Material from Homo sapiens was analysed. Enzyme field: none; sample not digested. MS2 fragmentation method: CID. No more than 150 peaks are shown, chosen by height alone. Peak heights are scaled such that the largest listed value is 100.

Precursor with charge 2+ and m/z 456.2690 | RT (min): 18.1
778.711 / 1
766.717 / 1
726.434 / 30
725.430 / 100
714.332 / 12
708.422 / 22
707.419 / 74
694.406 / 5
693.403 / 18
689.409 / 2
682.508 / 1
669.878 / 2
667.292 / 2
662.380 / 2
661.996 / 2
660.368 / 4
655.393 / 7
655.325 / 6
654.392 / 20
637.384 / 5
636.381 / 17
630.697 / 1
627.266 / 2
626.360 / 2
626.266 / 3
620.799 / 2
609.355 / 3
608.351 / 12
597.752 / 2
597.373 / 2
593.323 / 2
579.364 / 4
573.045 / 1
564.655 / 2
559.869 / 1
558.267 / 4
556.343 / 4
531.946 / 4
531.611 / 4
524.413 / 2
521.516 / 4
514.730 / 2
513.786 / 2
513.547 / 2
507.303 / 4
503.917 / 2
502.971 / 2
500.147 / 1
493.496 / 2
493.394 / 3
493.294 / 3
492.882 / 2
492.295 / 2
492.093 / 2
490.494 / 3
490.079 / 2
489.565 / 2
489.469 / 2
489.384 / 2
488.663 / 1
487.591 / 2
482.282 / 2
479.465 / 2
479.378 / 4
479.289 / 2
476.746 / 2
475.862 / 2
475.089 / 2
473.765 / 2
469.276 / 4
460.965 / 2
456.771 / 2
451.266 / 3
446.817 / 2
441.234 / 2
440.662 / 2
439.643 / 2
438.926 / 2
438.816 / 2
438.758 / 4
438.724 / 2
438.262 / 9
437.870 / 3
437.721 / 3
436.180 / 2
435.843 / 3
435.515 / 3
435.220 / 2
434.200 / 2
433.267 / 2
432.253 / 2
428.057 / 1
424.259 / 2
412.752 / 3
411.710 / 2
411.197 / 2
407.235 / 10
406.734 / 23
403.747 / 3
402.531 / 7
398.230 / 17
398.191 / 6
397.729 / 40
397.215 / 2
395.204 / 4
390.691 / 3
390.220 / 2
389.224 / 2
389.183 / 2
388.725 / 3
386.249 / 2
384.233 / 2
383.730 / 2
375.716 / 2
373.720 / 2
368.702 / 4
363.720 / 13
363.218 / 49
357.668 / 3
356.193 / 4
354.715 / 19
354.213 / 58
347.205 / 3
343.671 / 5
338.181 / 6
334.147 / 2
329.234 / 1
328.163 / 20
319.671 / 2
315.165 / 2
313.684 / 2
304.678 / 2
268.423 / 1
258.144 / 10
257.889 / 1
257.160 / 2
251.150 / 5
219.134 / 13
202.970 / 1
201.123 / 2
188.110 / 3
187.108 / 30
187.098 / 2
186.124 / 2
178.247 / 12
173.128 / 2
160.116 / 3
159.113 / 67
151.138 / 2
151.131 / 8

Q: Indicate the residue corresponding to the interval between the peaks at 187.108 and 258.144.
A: Observed 71.036, residue mass 71.037, matched to alanine (A).

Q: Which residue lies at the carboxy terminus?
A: Valine, written V.

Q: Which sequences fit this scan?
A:
1. SVAGKIHTV (99%)

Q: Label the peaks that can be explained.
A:
- y7, 725.430
- y7-H2O, 707.419
- a2, 159.113
- y7-H2O^2, 354.213
- y7^2, 363.218
- b8^2, 397.729
- y7 isotope, 726.434
- b2, 187.108
- y7-H2O isotope, 708.422
- y6, 654.392
- y7-H2O^2 isotope, 354.715
- b7, 693.403
- b8^2 isotope, 398.230
- y6-H2O, 636.381
- y7^2 isotope, 363.720
- y2, 219.134
- b3, 258.144
- y6 isotope, 655.393
- y3-H2O, 338.181
- internal IH, 251.150
- y6-H2O isotope, 637.384
- b7 isotope, 694.406
- y5-H2O, 579.364
- y3, 356.193
- y4, 469.276
- b6, 556.343
- y8^2, 412.752
- b7^2, 347.205
- y8-H2O^2, 403.747
- b2 isotope, 188.110
- y4-H2O, 451.266
- a2 isotope, 160.116
- b8-H2O^2, 388.725
- y5, 597.373
- internal AGK, 257.160
- b4, 315.165
- b8-H2O^2 isotope, 389.224
- internal GK, 186.124
- y2-H2O, 201.123

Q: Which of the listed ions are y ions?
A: y2, y3, y4, y5, y6, y7 and y8.